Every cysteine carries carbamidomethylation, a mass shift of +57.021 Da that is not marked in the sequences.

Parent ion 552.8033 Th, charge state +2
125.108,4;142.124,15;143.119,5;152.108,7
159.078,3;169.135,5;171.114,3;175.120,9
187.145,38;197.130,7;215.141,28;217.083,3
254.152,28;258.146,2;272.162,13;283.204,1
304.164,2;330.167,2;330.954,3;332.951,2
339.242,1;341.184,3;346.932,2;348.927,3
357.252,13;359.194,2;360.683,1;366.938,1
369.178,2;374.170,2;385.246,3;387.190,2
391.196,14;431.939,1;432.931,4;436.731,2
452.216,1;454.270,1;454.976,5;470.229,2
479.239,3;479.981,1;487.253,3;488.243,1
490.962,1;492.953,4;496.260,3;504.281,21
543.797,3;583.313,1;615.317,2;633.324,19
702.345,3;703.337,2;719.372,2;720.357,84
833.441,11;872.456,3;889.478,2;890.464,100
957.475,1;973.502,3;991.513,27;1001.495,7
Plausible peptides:
1) LTGLSEISQ[Deamidated]R (confidence 99%)
Calculated mass: 1103.5823 Da; Precursor error: +8.9 ppm; Cleavages seen: 9 of 9; Source protein: Dedicator of cytokinesis protein 10 (DOCK10, Q96BY6); Neutral mass: 1103.592 Da; Residues the ladder does not order: none
Ions assigned: 175.120 is y1, 304.164 is y2, 391.196 is y3, 504.281 is y4, 633.324 is y5, 720.357 is y6, 360.683 is y6(2+), 833.441 is y7, 890.464 is y8, 991.513 is y9, 496.260 is y9(2+), 215.141 is b2, 272.162 is b3, 385.246 is b4, 374.170 is y3-17, 487.253 is y4-17, 615.317 is y5-18, 702.345 is y6-18, 703.337 is y6-17, 872.456 is y8-18, 436.731 is y8-18(2+), 973.502 is y9-18, 197.130 is b2-18, 254.152 is b3-18, 454.270 is b5-18, 583.313 is b6-18, 187.145 is a2, 357.252 is a4, 543.797 is precursor-18(2+), 143.119 is internal GL-28, 159.078 is internal TG, 171.114 is internal GL, 217.083 is internal SE, 258.146 is internal GLS, 330.167 is internal LSE, 359.194 is internal TGLS, 387.190 is internal GLSE

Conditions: Organism: Homo sapiens. Digestion protease: trypsin. MS/MS fragmentation: HCD.